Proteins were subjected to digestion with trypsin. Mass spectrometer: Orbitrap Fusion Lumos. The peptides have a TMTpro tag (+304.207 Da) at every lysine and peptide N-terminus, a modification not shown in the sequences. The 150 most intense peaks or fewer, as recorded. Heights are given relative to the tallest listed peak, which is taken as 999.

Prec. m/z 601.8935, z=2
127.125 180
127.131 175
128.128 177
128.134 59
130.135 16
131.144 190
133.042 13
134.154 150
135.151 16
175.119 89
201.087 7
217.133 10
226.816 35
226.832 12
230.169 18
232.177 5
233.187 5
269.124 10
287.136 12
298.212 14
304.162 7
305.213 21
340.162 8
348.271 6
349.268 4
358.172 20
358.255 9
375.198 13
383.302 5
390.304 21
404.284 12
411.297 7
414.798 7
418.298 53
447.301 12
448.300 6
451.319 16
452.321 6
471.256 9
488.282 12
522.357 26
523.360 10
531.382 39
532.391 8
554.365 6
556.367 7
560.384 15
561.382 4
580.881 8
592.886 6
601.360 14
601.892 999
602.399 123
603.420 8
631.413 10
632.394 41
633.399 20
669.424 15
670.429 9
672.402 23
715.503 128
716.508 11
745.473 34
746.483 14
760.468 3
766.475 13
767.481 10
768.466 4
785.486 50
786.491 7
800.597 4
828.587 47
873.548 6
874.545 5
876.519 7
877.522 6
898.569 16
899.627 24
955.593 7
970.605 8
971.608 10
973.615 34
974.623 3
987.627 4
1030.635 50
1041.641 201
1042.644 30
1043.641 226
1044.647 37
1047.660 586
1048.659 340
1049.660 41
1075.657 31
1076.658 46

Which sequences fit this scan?
LLALLAER
P(correct): 0.99
Other candidates: -

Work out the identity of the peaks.
ion	m/z
y1	175.119
y2	304.162
y3	375.198
y4	488.282
y6	672.402
y7	785.486
b1	418.298
b2	531.382
b4	715.503
b5	828.587
b6	899.627
y2-NH3	287.136
y3-NH3	358.172
y4-NH3	471.256
y7-NH3	768.466
a1	390.304
a5	800.597
precursor-H2O^2	592.886
precursor^2	601.892
int. LAL	298.212
int. LALL	411.297
whole tag	305.213
reporter ion	127.125
reporter ion	127.131
reporter ion	128.128
reporter ion	128.134
reporter ion	130.135
reporter ion	131.144
reporter ion	134.154
reporter ion	135.151
b2 iso1	532.391
precursor^2 iso1	602.399
b4 iso1	716.508
y7 iso1	786.491

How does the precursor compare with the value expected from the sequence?
A theoretical m/z of 601.8932 puts the error at +0.5 ppm.